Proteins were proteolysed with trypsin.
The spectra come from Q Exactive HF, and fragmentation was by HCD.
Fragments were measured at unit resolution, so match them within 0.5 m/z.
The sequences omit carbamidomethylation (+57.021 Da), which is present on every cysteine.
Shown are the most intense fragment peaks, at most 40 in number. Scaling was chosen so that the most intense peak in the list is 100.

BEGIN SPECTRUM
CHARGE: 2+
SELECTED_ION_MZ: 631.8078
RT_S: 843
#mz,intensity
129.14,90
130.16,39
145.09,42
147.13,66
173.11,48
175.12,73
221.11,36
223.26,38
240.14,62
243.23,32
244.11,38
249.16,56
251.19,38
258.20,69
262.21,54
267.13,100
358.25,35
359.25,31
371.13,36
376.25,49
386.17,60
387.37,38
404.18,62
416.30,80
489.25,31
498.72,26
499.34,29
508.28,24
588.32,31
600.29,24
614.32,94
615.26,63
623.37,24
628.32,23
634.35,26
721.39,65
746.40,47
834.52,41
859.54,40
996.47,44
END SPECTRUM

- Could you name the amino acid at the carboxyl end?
  Lysine (K).

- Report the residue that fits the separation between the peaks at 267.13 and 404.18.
  Here the gap is 137.05, a match for histidine (H) with its residue mass of 137.06.

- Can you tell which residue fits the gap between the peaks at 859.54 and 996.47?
  Gap 136.93: histidine (H), residue mass 137.06.

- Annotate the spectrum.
  - 129.14: y1-H2O+
- 147.13: y1+
- 249.16: b2-H2O+
- 262.21: y2+
- 267.13: b2+
- 376.25: y3+ or a3+
- 386.17: b3-H2O+
- 404.18: b3+
- 489.25: y4+
- 498.72: y8++
- 499.34: b4-H2O+
- 600.29: y5-NH3+
- 628.32: b5-H2O+
- 746.40: y6+
- 859.54: y7+
- 996.47: y8+

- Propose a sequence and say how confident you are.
  EHHIEQLNDK (0.99)

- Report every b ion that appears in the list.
  b2 and b3.